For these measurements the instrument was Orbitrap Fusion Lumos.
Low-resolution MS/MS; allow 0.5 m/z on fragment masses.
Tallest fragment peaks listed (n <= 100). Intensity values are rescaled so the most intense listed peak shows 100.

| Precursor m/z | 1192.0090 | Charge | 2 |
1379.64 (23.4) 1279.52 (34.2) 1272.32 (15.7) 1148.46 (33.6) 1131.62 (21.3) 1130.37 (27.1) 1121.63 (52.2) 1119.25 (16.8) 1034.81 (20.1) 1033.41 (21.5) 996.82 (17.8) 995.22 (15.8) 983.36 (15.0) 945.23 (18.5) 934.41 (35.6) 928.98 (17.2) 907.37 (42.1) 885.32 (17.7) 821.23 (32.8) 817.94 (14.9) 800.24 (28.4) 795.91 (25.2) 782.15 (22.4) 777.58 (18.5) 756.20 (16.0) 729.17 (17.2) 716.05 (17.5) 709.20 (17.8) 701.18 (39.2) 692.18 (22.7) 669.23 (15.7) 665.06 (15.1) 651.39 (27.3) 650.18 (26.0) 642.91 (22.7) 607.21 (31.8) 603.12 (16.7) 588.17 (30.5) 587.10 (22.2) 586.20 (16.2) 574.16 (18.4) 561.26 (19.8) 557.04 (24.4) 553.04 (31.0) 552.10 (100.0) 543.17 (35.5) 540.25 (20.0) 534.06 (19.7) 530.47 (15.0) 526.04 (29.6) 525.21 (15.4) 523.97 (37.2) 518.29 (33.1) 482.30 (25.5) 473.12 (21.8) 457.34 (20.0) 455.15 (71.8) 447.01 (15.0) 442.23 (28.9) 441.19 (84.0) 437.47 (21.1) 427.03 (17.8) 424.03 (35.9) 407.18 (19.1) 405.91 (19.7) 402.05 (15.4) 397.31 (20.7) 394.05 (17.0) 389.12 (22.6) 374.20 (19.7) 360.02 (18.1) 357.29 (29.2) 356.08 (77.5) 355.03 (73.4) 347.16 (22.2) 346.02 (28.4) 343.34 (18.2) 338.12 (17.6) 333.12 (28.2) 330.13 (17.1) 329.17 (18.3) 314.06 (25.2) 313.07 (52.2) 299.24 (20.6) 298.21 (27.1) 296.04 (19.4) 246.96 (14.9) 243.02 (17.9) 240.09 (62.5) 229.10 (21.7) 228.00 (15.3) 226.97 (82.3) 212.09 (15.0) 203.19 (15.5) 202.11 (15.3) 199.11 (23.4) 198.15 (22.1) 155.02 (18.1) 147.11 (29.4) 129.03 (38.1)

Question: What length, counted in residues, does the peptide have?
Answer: 20 amino acid residues.

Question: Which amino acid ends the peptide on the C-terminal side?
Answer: K = lysine.

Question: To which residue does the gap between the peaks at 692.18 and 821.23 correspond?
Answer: Difference 129.05, in line with glutamate (E) (residue mass 129.04).

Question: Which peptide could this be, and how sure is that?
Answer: [-17.0265]-QQDS[+79.9663]QPEEVMDVLEMVESVK
Match probability: 99%

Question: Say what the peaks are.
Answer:
ion	m/z
y1	147.11
y3	333.12
y5	561.26
y6	692.18
y7	821.23
y8	934.41
y9	1033.41
y10	1148.46
y11	1279.52
b2	240.09
b3	355.03
b5	650.18
y1-H2O	129.03
y2-NH3	229.10
b3-NH3	338.12
b4-H3PO4	424.03
b5-H3PO4	552.10
b6-H2O	729.17
b8-H3PO4	907.37
a2	212.09
b5-H3PO4 13C	553.04

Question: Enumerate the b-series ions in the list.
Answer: b2, b3 and b5.